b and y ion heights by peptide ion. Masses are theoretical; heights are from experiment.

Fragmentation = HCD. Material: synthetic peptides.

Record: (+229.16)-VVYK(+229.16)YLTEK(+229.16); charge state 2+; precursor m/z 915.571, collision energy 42
329.24   999 b1
376.28   529 y1
428.31   659 b2
474.82   30 b4++
505.32   160 y2
556.35   50 b5++
591.37   320 b3
606.37   270 y3
612.89   30 b6++
620.39   110 y6++
701.92   40 y7++
719.45   240 y4
751.46   70 y8++
882.51   250 y5
948.63   350 b4
1111.69   200 b5
1224.78   90 b6
1239.77   70 y6
1325.82   30 b7
1402.83   40 y7
1454.87   40 b8
1501.90   30 y8

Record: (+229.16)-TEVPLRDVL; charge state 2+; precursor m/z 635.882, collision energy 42
132.10   50 y1
231.17   80 y2
331.22   200 b1
460.26   849 b2
463.29   160 b6++
502.30   60 y4
520.80   390 b7++
559.33   999 b3
570.33   30 b8++
615.38   20 y5
656.38   60 b4
712.44   180 y6
769.47   110 b5
811.50   180 y7
940.55   50 y8

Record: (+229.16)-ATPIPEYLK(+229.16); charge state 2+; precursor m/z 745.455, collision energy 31
301.21   370 b1
376.28   280 y1
402.26   899 b2
439.76   110 y5++
489.36   130 y2
544.83   20 y7++
595.36   90 y8++
612.39   629 b4
652.42   200 y3
781.47   30 y4
838.49   110 b6
878.52   999 y5
991.60   50 y6
1001.55   90 b7
1088.66   749 y7
1114.63   100 b8
1189.70   210 y8

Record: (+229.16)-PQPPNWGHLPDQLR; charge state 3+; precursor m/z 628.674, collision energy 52
175.12   357 y1
288.20   48 y2
327.22   36 b1
416.26   321 y3
455.28   999 b2
531.29   36 y4
552.33   36 b3
628.34   155 y5
741.43   36 y6
763.43   95 b5
878.48   12 y7
1006.53   12 b7

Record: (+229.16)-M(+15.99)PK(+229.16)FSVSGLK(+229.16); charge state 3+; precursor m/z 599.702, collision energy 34
376.28   190 y1
377.21   270 b1
416.26   50 b3++
489.36   50 y2
489.80   70 b4++
533.31   120 b5++
546.38   190 y3
582.85   150 b6++
626.36   60 b7++
633.41   400 y4
654.87   40 b8++
662.42   30 y8++
710.95   999 y9++
732.48   110 y5
819.51   120 y6
966.58   50 y7
1421.82   20 b9

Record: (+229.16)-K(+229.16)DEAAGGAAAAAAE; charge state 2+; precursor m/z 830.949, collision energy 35
148.06   70 y1
219.10   110 y2
290.13   30 y3
361.17   20 y4
544.31   150 b7++
579.83   519 b8++
587.43   20 b1
615.35   939 b9++
650.87   999 b10++
686.39   639 b11++
702.46   30 b2
721.90   240 b12++
757.42   40 b13++
902.53   10 b4
973.57   20 b5
1087.61   10 b7
1158.65   20 b8
1229.69   20 b9
1300.73   10 b10

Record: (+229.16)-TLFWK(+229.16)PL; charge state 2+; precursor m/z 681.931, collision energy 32
229.15   50 y2
331.22   140 b1
444.30   170 b2
567.86   999 b5++
586.41   120 y3
591.37   170 b3
616.38   30 b6++
772.49   110 y4
777.45   100 b4
919.56   120 y5
1032.64   60 y6
1134.71   50 b5

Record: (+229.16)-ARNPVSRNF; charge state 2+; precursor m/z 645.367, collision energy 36
457.31   260 b2
505.81   999 b7++
523.26   100 y4
562.83   609 b8++
571.35   430 b3
719.38   659 y6
767.47   160 b5
833.43   430 y7
854.50   160 b6

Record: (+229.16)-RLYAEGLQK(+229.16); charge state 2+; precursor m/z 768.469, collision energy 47
376.28   859 y1
386.27   999 b1
499.36   140 b2
504.33   370 y2
662.42   120 b3
674.44   270 y4
733.46   90 b4
803.48   140 y5
862.50   310 b5
874.52   170 y6
919.52   130 b6
1032.60   90 b7
1037.58   50 y7
1150.67   40 y8
1160.66   90 b8

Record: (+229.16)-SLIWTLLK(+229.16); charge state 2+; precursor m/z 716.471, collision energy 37
317.20   509 b1
376.28   669 y1
430.29   969 b2
489.36   490 y2
543.37   999 b3
602.44   380 y3
703.49   609 y4
729.45   370 b4
830.50   380 b5
889.57   789 y5
943.58   300 b6
1002.65   290 y6
1056.67   200 b7
1115.74   120 y7